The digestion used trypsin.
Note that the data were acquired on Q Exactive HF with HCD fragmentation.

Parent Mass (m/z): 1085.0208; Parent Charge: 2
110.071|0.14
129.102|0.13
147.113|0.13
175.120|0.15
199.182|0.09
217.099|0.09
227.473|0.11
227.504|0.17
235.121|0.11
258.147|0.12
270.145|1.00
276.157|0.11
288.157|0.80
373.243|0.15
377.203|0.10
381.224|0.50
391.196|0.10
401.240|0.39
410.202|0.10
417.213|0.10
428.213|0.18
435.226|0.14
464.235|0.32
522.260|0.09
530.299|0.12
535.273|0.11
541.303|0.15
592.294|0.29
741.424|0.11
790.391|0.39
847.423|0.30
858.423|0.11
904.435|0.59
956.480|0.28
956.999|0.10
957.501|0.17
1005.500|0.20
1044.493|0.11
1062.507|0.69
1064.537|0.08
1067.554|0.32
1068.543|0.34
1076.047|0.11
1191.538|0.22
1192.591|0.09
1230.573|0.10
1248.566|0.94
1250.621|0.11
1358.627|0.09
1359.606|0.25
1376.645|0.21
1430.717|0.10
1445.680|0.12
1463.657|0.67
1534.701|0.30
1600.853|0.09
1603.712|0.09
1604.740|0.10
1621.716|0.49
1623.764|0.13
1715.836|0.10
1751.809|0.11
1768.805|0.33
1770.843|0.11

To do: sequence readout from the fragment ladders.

Precursor neutral mass is 2168.027 Da (m/z 1085.0208, charge state 2+).

Reading the y ions from the C-terminus, with water plus a proton (19.018) as the start:
y1 147.113: +128.095 = K
y2 276.157: +129.044 = E
y3 377.203: +101.046 = T
y4 464.235: +87.032 = S
y5 535.273: +71.038 = A
y6 592.294: +57.021 = G
y8 790.391: +198.097 = a gap that could be P + T
y9 847.423: +57.032 = G
y10 904.435: +57.012 = G
y11 1005.500: +101.065 = T
y12 1062.507: +57.007 = G
y13 1191.538: +129.031 = E
y14 1248.566: +57.028 = G
y16 1463.657: +215.091 = a gap that could be N + T, or Q + S
y17 1534.701: +71.044 = A
y18 1621.716: +87.015 = S
Between the last y ion and the whole peptide (MH+): 547.32 = a gap (residues unknown)

b ladder, read from the N-terminal end, beginning with a proton (1.007):
b ion 288.157: +287.150 = a gap that could be M + R
b ion 401.240: +113.083 = L/I

Joining the ladders at b 401.240 and y 1621.716: 147.09 = F

Combined: {287.150}LFSA{215.091}GEGTGG{198.097}GASTEK. These steps give only the mass of each gap. Read L as L or I.

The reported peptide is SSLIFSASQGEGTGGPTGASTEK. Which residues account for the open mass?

287.150: SSL, 287.148 by calculation
215.091: SQ, 215.091 by calculation
198.097: PT, 198.100 by calculation
Peptide mass: 2168.023 Da (calculated).

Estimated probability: 99%
Annotation:
- b3-H2O, 270.145
- y14, 1248.566
- b3, 288.157
- y12, 1062.507
- y16, 1463.657
- y10, 904.435
- y18, 1621.716
- y8, 790.391
- b4, 401.240
- y19, 1768.805
- y4, 464.235
- y17, 1534.701
- y9, 847.423
- y6, 592.294
- y15-NH3, 1359.606
- y13, 1191.538
- y15, 1376.645
- y11, 1005.500
- a4, 373.243
- y1, 147.113
- y1-H2O, 129.102
- y2-H2O, 258.147
- b5-H2O, 530.299
- y2, 276.157
- y12-H2O, 1044.493
- y5, 535.273
- y3, 377.203
- y14-H2O, 1230.573
- y15-H2O, 1358.627
- y18-H2O, 1603.712